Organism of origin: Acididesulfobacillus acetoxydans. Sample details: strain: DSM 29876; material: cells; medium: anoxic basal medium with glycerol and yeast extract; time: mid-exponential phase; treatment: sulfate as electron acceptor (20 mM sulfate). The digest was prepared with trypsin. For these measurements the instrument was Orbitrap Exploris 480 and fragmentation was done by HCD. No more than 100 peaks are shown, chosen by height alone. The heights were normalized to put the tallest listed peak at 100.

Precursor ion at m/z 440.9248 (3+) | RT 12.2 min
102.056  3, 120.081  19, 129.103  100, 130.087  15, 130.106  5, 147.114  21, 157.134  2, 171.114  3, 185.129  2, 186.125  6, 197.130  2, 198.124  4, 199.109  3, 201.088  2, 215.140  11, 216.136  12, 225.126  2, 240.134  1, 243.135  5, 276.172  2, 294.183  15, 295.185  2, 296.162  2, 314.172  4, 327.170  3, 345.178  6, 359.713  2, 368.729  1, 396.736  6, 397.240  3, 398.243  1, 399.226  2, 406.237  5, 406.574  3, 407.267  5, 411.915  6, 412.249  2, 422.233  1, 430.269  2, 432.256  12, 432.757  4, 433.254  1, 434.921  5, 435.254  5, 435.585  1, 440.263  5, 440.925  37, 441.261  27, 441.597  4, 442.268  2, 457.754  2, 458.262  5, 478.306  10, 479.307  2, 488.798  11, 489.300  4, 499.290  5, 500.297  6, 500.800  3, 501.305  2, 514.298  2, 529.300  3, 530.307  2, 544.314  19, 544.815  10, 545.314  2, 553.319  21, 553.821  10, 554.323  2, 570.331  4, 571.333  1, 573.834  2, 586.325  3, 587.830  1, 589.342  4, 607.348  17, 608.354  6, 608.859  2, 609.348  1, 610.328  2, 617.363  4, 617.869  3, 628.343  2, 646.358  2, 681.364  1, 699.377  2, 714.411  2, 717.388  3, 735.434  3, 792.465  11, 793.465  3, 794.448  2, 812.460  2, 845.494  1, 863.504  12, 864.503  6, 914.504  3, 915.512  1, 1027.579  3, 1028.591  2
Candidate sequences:
- SKELAGKEALFK, near certain, 99%
Modifications: none
Calculated monoisotopic mass: 1319.7449 Da
Cleavages seen: 11 of 11
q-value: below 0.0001
Protein match: Trigger factor (tig, A0A8S0Y1G2)
Protein positions: 225-236
Measured neutral mass: 1319.753 Da
Interpreted peaks:
m/z 102.056: imm(E)
m/z 120.081: imm(F)
m/z 129.103: y1-H2O
m/z 130.087: y1-NH3
m/z 130.106: y1-H2O M+1
m/z 147.114: y1
m/z 157.134: int. LA-CO
m/z 185.129: int. LA
m/z 186.125: int. GK
m/z 198.124: b2-H2O
m/z 199.109: b2-NH3
m/z 201.088: int. EA
m/z 215.140: int. EL-CO
m/z 216.136: b2
m/z 225.126: int. EL-H2O
m/z 243.135: int. EL
m/z 276.172: y2-H2O
m/z 294.183: y2
m/z 295.185: y2 M+1
m/z 296.162: int. ELA-H2O
m/z 314.172: int. ELA
m/z 327.170: b3-H2O
m/z 345.178: b3
m/z 359.713: y6-NH3++
m/z 396.736: y7++
m/z 397.240: y7++ M+1
m/z 407.267: y3
m/z 411.915: y11+++
m/z 412.249: y11+++ M+1
m/z 422.233: b8++
m/z 430.269: a4
m/z 432.256: y8++
m/z 432.757: y8++ M+1
m/z 433.254: y8++ M+2
m/z 434.921: parent-H2O+++
m/z 435.254: parent-H2O+++ M+1
m/z 435.585: parent-H2O+++ M+2
m/z 440.925: parent+++
m/z 441.261: parent+++ M+1
m/z 441.597: parent+++ M+2
m/z 442.268: int. KELA
m/z 457.754: b9++
m/z 458.262: b4
m/z 478.306: y4
m/z 479.307: y4 M+1
m/z 488.798: y9++
m/z 489.300: y9++ M+1
m/z 501.305: a5
m/z 514.298: b10++
m/z 529.300: b5
m/z 530.307: b5 M+1
m/z 544.314: y10-H2O++
m/z 544.815: y10-H2O++ M+1
m/z 545.314: y10-H2O++ M+2
m/z 553.319: y10++
m/z 553.821: y10++ M+1
m/z 554.323: y10++ M+2
m/z 586.325: b6
m/z 587.830: b11++
m/z 589.342: y5-H2O
m/z 607.348: y5
m/z 608.354: y5 M+1
m/z 617.363: y11++
m/z 617.869: y11++ M+1
m/z 714.411: b7
m/z 792.465: y7
m/z 793.465: y7 M+1
m/z 845.494: y8-H2O
m/z 863.504: y8
m/z 864.503: y8 M+1
m/z 914.504: b9
m/z 915.512: b9 M+1
m/z 1027.579: b10
m/z 1028.591: b10 M+1